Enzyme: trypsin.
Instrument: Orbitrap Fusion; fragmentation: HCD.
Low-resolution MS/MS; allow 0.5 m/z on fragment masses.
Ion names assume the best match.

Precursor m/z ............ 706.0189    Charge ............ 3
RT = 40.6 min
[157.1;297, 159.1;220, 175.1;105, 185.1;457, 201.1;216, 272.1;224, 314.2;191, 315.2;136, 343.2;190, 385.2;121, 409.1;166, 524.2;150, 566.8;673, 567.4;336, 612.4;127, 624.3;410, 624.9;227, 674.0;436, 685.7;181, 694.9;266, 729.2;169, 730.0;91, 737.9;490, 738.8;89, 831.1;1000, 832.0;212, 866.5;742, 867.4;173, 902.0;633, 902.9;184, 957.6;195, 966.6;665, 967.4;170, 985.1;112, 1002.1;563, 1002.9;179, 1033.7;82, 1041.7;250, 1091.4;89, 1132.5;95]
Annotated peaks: 175.1 (y1 +R), 1132.5 (y10), 566.8 (y10(2+)), 624.3 (y11(2+) +N[Deamidated]), 674.0 (y12(2+) +V), 737.9 (y13(2+) +Q), 831.1 (y14(2+) +W), 866.5 (y15(2+) +A), 902.0 (y16(2+) +A), 966.6 (y17(2+) +E), 1002.1 (y18(2+) +A), 185.1 (b2 +IA), 314.2 (b3 +E), 385.2 (b4 +A), 957.6 (y17-H2O(2+)), 157.1 (a2 or y1-H2O), 159.1 (W immonium)
Leading candidate: IAEAAWQVN[Deamidated]ESTENIGARR [85%]; alternatively IAEAAWQVNESTEN[Deamidated]IGARR [10%]
The doubt is over which residue is modified.
PTMs: deamidation on N9 | Chemical formula: C89H142N28O32 | Monoisotopic mass: 2115.0345 Da | Precursor mass error: +0.2 ppm | Intensity explained: 64% | Cleavages seen: 10 of 18 | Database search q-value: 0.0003 | Residues the ladder does not order: E10-R18